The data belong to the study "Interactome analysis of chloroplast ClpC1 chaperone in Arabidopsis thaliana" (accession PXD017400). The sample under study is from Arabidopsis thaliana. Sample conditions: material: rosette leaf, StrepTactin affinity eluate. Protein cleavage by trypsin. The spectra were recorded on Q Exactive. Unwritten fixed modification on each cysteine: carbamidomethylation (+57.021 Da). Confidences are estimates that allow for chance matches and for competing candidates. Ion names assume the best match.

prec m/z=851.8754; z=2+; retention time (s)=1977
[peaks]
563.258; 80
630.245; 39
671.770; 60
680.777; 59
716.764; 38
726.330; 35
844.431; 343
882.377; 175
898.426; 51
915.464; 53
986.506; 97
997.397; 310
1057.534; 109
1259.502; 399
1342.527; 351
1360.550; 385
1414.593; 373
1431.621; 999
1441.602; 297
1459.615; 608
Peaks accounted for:
563.258  b4
882.377  b7
997.397  b8
1259.502  b10
630.245  b10²⁺
1360.550  b11
680.777  b11²⁺
1459.615  b12
1342.527  b11-H2O
671.770  b11-H2O²⁺
1441.602  b12-H2O
1431.621  a12
Peptide call: QRYDFGDDFDTVPQ
Chance of being right: 0.90
PTMs: none | Calculated mass: 1701.7271 Da | Matched intensity: 77% | Bond coverage: 6 of 13 | Neutral mass: 1701.736 Da | Specificity: one end was not made by the enzyme